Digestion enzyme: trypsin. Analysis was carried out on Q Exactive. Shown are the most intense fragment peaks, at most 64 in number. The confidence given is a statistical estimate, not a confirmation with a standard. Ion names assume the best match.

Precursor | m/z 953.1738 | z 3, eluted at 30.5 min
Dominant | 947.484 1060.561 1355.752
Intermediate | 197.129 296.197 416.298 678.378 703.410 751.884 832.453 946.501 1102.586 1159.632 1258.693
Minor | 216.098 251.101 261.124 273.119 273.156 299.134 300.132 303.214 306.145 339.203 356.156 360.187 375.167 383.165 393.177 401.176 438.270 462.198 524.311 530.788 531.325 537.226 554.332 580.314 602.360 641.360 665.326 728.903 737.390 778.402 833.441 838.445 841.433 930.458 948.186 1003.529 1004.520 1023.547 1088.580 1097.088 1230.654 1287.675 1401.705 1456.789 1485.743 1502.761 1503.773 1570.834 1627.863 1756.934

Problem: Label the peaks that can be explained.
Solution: 1355.752 y12, 947.484 y8, 1060.561 y9, 1159.632 b13, 416.298 y3, 832.453 y7, 678.378 y12^2, 197.129 int PV, 946.501 b10, 751.884 b17^2, 296.197 int PVV, 703.410 y6, 1102.586 b12, 1258.693 y11, 306.145 b3, 580.314 b13^2, 1456.789 y13, 665.326 b7, 1230.654 b14, 1503.773 b17 13C, 1502.761 b17, 1088.580 y22-NH3^2, 1003.529 b11, 1097.088 y22^2, 602.360 y5, 1401.705 b16, 1570.834 y14, 1627.863 y15, 1287.675 b15, 393.177 b4, 273.119 int GNT, 462.198 b5-H2O, 1004.520 b22-H2O^2, 1485.743 b17-NH3, 438.270 int PAIGV, 303.214 y2, 537.226 b6, 360.187 int SSGK, 339.203 int PAIG, 930.458 y8-NH3, 273.156 int SGK, 375.167 b4-H2O, 728.903 y13^2, 300.132 int GAGN, 524.311 int PVVID, 841.433 b19-NH3^2, 216.098 int NT, 251.101 int YS, 530.788 y9^2, 531.325 y4

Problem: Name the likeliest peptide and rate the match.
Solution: AAYSSGKPAIGVGAGNTPVVIDETADIKR (99%)